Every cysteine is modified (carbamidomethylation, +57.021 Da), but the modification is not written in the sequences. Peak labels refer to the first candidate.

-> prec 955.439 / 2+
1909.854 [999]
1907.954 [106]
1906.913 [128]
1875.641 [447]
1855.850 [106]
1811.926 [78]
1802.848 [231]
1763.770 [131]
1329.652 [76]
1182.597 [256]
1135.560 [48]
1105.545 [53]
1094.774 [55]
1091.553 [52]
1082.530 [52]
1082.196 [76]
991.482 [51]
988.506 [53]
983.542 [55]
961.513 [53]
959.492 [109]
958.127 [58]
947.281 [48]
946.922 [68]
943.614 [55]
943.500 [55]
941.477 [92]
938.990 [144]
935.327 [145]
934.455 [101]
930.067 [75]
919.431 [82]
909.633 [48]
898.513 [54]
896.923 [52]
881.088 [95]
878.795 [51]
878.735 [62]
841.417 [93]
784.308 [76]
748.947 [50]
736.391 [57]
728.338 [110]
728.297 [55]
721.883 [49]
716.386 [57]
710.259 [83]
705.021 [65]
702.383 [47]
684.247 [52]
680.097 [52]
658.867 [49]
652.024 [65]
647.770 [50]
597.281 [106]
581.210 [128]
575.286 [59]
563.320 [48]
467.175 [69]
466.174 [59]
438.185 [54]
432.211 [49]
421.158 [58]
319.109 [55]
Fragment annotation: b3 = 319.109, y4-H2O = 432.211, a4 = 438.185, b4 = 466.174, b5 = 581.210, y5 = 597.281, b6-H2O = 710.259, y6 = 728.338, y7 = 841.417, precursor-NH3^2 = 946.922, y11 = 1182.597, y12 = 1329.652, b16 = 1763.770, precursor = 1909.854
ID: TCGFDFGGNIIMFSTDK, probability 99%
Molecular formula: C84H124N20O27S2
Theoretical neutral mass: 1908.8386 Da
Cleavages seen: 8 of 16
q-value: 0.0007
Source protein: Eukaryotic translation initiation factor 3 subunit I (Eif3i, Q9QZD9)
Protein positions: 98-114

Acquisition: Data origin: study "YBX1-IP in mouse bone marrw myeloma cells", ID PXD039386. The sample was prepared from Mus musculus. Experimental condition: material: bone marrow myeloma cells; treatment: immunoprecipitation with anti-YBX1 antibody; extract: YBX1 immunoprecipitate, in-gel trypsin digest. Proteolysis: trypsin. Instrument = Q Exactive HF; fragmentation = CID.